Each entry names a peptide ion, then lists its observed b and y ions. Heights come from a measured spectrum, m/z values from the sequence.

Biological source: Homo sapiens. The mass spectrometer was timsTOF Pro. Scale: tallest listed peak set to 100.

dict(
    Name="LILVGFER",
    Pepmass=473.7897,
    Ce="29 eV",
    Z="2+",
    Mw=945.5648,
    peak_mz=np.array([304.162, 451.230, 508.251, 607.320, 720.404, 833.488]),
    int=np.array([34, 32, 52, 31, 100, 32]),
    annotation=["y2", "y3", "y4", "y5", "y6", "y7"]
)

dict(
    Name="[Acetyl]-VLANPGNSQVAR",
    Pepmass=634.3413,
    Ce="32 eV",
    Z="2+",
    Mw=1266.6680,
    peak_mz=np.array([537.303, 594.325, 674.358, 731.379, 795.400, 923.458, 942.475]),
    int=np.array([6, 9, 20, 100, 4, 3, 5]),
    annotation=["b5", "b6", "y6", "y7", "b8", "b9", "y9"]
)

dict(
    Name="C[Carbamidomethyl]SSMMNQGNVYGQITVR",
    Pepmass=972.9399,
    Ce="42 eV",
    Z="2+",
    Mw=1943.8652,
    peak_mz=np.array([597.183, 673.399, 711.226, 836.462, 935.531, 1049.574, 1106.595, 1234.654, 1272.481, 1348.697]),
    int=np.array([92, 63, 100, 81, 55, 78, 45, 83, 70, 43]),
    annotation=["b5", "y6", "b6", "y7", "y8", "y9", "y10", "y11", "b11", "y12"]
)

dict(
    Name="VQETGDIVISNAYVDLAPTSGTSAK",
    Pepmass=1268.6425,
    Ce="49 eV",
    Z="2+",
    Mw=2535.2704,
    peak_mz=np.array([458.225, 463.251, 550.283, 630.273, 651.331, 743.357, 748.384, 819.421, 842.425, 932.505, 955.509, 1047.532, 1146.600, 1156.584, 1227.622, 1309.663, 1390.685, 1494.743, 1581.776, 1694.859]),
    int=np.array([63, 46, 44, 41, 35, 36, 100, 32, 43, 57, 83, 28, 27, 30, 29, 56, 21, 31, 29, 26]),
    annotation=["b4", "y5", "y6", "b6", "y7", "b7", "y8", "y9", "b8", "y10", "b9", "y11", "y12", "b11", "b12", "y13", "b13", "y15", "y16", "y17"]
)

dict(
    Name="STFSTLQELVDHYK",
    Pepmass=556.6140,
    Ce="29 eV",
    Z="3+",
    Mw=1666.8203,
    peak_mz=np.array([336.155, 562.262, 572.803, 623.327, 661.330, 666.843, 740.378, 774.414, 1031.516, 1245.647, 1332.679]),
    int=np.array([70, 62, 87, 99, 71, 70, 100, 62, 73, 72, 23]),
    annotation=["b3", "y4", "y9++", "y10++", "y5", "y11++", "y12++", "y6", "y8", "y10", "y11"]
)

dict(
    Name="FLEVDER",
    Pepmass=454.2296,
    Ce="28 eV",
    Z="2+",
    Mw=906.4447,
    peak_mz=np.array([261.160, 390.202, 419.188, 489.271, 518.257, 604.298, 647.299, 760.384]),
    int=np.array([42, 46, 30, 46, 47, 37, 100, 65]),
    annotation=["b2", "b3", "y3", "b4", "y4", "b5", "y5", "y6"]
)

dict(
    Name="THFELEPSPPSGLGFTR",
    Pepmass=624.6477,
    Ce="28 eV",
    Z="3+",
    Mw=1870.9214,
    peak_mz=np.array([417.727, 466.253, 480.257, 515.225, 519.748, 558.296, 628.309, 650.362, 737.394, 757.352, 817.415, 834.447, 854.404, 931.500, 941.436, 1115.584, 1222.574]),
    int=np.array([99, 100, 56, 66, 91, 68, 88, 73, 76, 85, 72, 55, 45, 52, 67, 21, 37]),
    annotation=["y8++", "y9++", "y4", "b4", "b9++", "y11++", "b5", "y6", "y7", "b6", "y15++", "y8", "b7", "y9", "b8", "y11", "b11"]
)

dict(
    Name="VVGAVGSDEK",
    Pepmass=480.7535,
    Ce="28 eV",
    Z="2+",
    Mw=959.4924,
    peak_mz=np.array([199.144, 256.166, 276.155, 327.203, 391.182, 478.214, 535.236, 634.304, 705.341, 762.363, 814.394, 861.431]),
    int=np.array([26, 9, 19, 9, 16, 24, 41, 100, 35, 88, 12, 49]),
    annotation=["b2", "b3", "y2", "b4", "y3", "y4", "y5", "y6", "y7", "y8", "b9", "y9"]
)

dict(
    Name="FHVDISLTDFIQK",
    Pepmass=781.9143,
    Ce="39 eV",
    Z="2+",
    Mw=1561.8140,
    peak_mz=np.array([285.135, 384.203, 388.255, 499.230, 535.324, 612.314, 699.346, 751.398, 812.430, 864.483, 913.478, 951.515, 1028.505, 1064.599, 1175.573, 1179.626, 1278.694, 1288.657]),
    int=np.array([100, 50, 54, 30, 28, 49, 29, 42, 36, 29, 26, 95, 39, 5, 20, 80, 24, 39]),
    annotation=["b2", "b3", "y3", "b4", "y4", "b5", "b6", "y6", "b7", "y7", "b8", "y8", "b9", "y9", "b10", "y10", "y11", "b11"]
)

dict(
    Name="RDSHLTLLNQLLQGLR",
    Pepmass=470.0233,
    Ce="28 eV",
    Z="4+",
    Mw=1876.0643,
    peak_mz=np.array([288.203, 345.224, 355.683, 359.167, 412.225, 468.767, 473.283, 496.226, 525.788, 586.367, 589.817, 609.310, 699.451, 710.358, 795.442, 823.442, 827.510, 936.526, 1050.569]),
    int=np.array([59, 61, 87, 47, 42, 88, 47, 100, 44, 94, 50, 29, 56, 5, 45, 22, 29, 33, 50]),
    annotation=["y2", "y3", "b6++", "b3", "b7++", "b8++", "y4", "b4", "b9++", "y5", "b10++", "b5", "y6", "b6", "b14++", "b7", "y7", "b8", "b9"]
)

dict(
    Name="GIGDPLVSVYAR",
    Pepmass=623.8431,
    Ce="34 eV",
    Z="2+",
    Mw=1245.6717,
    peak_mz=np.array([343.161, 440.214, 508.288, 553.298, 595.320, 652.366, 694.388, 807.472, 904.525, 1001.530, 1019.552, 1076.573]),
    int=np.array([46, 41, 31, 14, 49, 13, 85, 60, 100, 52, 44, 38]),
    annotation=["b4", "b5", "y4", "b6", "y5", "b7", "y6", "y7", "y8", "b10", "y9", "y10"]
)

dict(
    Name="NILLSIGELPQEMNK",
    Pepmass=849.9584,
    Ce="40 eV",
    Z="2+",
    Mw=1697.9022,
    peak_mz=np.array([228.134, 341.218, 392.196, 454.302, 521.239, 541.334, 649.297, 654.418, 711.440, 746.350, 840.483, 859.434, 953.567, 988.477, 1045.498, 1050.619, 1158.582, 1178.678, 1245.614, 1307.721, 1358.698, 1471.782]),
    int=np.array([31, 100, 18, 29, 16, 36, 13, 16, 12, 64, 39, 19, 12, 43, 67, 14, 35, 9, 36, 7, 11, 13]),
    annotation=["b2", "b3", "y3", "b4", "y4", "b5", "y5", "b6", "b7", "y6", "b8", "y7", "b9", "y8", "y9", "b10", "y10", "b11", "y11", "b12", "y12", "y13"]
)

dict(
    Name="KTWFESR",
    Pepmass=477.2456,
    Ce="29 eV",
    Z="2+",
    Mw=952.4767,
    peak_mz=np.array([262.151, 416.229, 538.262, 724.341, 825.389]),
    int=np.array([48, 41, 74, 100, 40]),
    annotation=["y2", "b3", "y4", "y5", "y6"]
)